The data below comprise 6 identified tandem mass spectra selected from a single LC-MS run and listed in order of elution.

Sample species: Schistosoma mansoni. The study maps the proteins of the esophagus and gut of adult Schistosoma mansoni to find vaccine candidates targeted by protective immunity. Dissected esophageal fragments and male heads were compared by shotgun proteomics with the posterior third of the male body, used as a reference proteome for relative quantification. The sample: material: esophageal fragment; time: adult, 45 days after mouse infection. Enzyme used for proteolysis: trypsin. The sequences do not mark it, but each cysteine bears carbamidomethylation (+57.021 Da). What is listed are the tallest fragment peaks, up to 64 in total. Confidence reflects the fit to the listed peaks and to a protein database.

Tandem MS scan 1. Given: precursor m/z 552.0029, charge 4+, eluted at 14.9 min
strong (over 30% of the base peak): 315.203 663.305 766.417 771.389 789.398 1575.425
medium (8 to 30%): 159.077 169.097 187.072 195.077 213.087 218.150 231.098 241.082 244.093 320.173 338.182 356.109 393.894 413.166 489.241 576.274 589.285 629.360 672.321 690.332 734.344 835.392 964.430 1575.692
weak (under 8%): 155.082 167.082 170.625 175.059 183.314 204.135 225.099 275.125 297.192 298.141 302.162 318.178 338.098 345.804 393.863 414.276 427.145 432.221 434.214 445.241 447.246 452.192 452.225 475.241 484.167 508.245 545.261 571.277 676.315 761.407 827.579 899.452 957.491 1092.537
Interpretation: EEDAGAPAEDKKETASSGGGGGGK (0.90)
Annotated peaks:
m/z 663.305: y9
m/z 241.082: b2-18
m/z 356.109: b3-18
m/z 576.274: y8
m/z 244.093: internal DAG
m/z 489.241: y7
m/z 964.430: y12
m/z 835.392: y11
m/z 231.098: a2
m/z 734.344: y10
m/z 413.166: internal PAED
m/z 432.221: y6
m/z 298.141: internal PAE
m/z 204.135: y2
m/z 484.167: b5-18
m/z 1092.537: y13
m/z 427.145: b4-18
m/z 318.178: y4
Probably mixed in: LSHHNTVPAK, 2+, precursor 552.30. Ions: y2 218.150, y3 315.203, b3 338.182, b4 475.241, b5 589.285, y6 629.360, b6 690.332, y7 766.417, b7 789.398, b9 957.491

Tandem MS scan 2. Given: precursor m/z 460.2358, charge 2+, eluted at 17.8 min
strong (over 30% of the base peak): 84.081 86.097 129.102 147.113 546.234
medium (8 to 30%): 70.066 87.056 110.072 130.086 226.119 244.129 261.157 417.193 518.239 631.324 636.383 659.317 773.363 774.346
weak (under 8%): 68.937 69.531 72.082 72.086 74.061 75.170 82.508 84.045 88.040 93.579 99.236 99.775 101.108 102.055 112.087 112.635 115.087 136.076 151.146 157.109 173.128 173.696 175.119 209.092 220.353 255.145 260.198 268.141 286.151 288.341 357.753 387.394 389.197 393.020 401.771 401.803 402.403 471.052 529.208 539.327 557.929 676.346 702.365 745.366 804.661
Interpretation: REMEINK (0.99)
Annotated peaks:
m/z 546.234: b4
m/z 129.102: y1-18
m/z 84.081: immonium K-17
m/z 86.097: immonium L/I
m/z 147.113: y1
m/z 659.317: b5
m/z 130.086: y1-17
m/z 518.239: a4
m/z 631.324: a5
m/z 261.157: y2
m/z 773.363: b6
m/z 87.056: immonium N
m/z 417.193: b3
m/z 244.129: y2-17
m/z 745.366: a6
m/z 529.208: b4-17
m/z 389.197: a3
m/z 84.045: immonium E-18
m/z 286.151: b2
m/z 268.141: b2-18
m/z 102.055: immonium E
m/z 101.108: immonium K
m/z 112.087: immonium R-17

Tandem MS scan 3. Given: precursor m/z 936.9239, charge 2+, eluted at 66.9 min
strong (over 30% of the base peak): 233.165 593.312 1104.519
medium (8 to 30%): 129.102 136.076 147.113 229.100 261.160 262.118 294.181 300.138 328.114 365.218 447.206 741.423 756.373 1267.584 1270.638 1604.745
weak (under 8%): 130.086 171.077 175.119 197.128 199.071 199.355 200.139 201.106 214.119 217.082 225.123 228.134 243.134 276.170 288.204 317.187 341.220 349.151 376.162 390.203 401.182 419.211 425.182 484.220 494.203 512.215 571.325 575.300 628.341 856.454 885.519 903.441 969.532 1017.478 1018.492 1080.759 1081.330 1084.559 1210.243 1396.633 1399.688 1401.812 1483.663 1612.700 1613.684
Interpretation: FIESEYSNFYPMAFK (0.90)
Annotated peaks:
m/z 593.312: y5
m/z 233.165: a2
m/z 1104.519: y9
m/z 756.373: y6
m/z 261.160: b2
m/z 1267.584: y10
m/z 136.076: immonium Y
m/z 365.218: y3
m/z 300.138: internal PMA
m/z 294.181: y2
m/z 129.102: y1-18
m/z 262.118: internal NF
m/z 147.113: y1
m/z 447.206: internal PMAF
m/z 229.100: internal PM
m/z 130.086: y1-17
m/z 199.071: internal ES-18
m/z 903.441: y7
m/z 390.203: b3
m/z 1017.478: y8
m/z 217.082: internal ES
m/z 512.215: internal YSNF
m/z 225.123: internal IE-18
m/z 1483.663: y12
m/z 276.170: y2-18
m/z 425.182: internal NFY
m/z 1612.700: y13
m/z 201.106: internal PM-28
m/z 1396.633: y11
m/z 349.151: internal SNF
m/z 243.134: internal IE

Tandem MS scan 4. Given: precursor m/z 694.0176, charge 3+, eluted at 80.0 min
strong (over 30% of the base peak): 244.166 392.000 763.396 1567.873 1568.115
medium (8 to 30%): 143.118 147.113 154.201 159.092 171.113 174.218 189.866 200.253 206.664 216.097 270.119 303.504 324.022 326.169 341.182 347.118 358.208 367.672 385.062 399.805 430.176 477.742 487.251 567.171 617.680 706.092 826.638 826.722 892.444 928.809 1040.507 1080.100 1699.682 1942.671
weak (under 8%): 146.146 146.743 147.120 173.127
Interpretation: GIIWNEQSLFEYLENPK (0.90)
Annotated peaks:
m/z 763.396: y6
m/z 244.166: y2
m/z 159.092: immonium W
m/z 892.444: y7
m/z 487.251: y4
m/z 143.118: a2
m/z 341.182: y3-17
m/z 358.208: y3
m/z 171.113: b2
m/z 147.113: y1

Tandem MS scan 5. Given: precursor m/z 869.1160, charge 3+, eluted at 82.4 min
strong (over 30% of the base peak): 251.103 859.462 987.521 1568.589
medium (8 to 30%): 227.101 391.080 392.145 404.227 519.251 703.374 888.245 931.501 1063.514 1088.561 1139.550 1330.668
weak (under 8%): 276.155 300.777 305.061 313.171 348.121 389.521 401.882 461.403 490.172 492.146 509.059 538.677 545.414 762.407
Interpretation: MASGELFDVLVIGGGATGAGVALDAASR (0.90)
Annotated peaks:
m/z 859.462: y9
m/z 987.521: y11
m/z 404.227: y4
m/z 1088.561: y12
m/z 1063.514: b10
m/z 1330.668: y16
m/z 703.374: y7
m/z 519.251: y5

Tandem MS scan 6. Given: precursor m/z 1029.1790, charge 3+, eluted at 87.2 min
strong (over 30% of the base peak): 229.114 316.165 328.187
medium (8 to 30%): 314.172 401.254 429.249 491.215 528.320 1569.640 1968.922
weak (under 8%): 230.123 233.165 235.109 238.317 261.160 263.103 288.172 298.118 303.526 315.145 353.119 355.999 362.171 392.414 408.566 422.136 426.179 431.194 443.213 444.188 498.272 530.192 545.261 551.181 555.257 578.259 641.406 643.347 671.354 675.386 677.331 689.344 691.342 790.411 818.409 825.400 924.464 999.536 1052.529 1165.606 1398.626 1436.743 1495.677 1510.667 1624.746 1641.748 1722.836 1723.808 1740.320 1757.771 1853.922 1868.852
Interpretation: VEVVDFPAFIVIDDKGNDFFKEWQVE (0.90)
Annotated peaks:
m/z 229.114: b2
m/z 328.187: b3
m/z 316.165: internal FPA
m/z 429.249: internal PAFI
m/z 314.172: internal VVD
m/z 1968.922: y16
m/z 315.145: internal WQ
m/z 818.409: y6
m/z 1641.748: y13
m/z 1624.746: y13-17
m/z 431.194: internal DFPA
m/z 1398.626: y11
m/z 1052.529: b19-17^2
m/z 426.179: internal EWQ-18
m/z 362.171: internal VDF
m/z 263.103: internal DF
m/z 235.109: internal DF-28
m/z 233.165: internal FI-28
m/z 443.213: internal EVVD
m/z 444.188: internal EWQ
m/z 689.344: b6
m/z 261.160: internal FI